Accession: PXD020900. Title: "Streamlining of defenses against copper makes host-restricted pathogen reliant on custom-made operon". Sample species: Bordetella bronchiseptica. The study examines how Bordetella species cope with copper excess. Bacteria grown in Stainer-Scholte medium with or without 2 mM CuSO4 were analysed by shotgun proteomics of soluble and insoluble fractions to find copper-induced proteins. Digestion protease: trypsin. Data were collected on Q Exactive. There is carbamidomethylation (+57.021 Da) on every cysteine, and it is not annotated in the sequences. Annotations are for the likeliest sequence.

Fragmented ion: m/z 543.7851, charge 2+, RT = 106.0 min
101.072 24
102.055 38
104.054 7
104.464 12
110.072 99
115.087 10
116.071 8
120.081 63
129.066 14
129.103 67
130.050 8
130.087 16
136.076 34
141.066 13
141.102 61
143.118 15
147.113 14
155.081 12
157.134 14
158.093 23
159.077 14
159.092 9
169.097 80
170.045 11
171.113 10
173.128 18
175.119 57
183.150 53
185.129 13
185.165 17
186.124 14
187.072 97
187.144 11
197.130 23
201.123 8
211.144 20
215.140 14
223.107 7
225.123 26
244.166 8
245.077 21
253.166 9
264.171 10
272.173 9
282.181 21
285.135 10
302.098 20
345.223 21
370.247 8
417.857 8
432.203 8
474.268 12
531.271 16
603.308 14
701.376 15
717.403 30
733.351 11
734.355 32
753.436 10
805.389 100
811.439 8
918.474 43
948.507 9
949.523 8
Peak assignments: y1 +R (175.119) | y3 +GL (345.223) | y4 +E (474.268) | y5 +E (603.308) | y6 +M (734.355) | y7 +A (805.389) | y8 +I (918.474) | b2 +AP (169.097) | b3 +I (282.181) | y1-NH3 (158.093) | b3-H2O (264.171) | a2 (141.102) | E immonium (102.055) | M immonium (104.054)
Assignment: APIAMEEGLR
Posterior probability: 0.99
Could also be: -
Mods: none
Formula: C46H79N13O15S
Theoretical neutral mass: 1085.5539 Da
Precursor error: +1.6 ppm
Cleavages seen: 7 of 9
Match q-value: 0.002
Protein: Elongation factor Tu (tuf1, Q79G84)
Order not shown by the fragments: A1-P2, G8-L9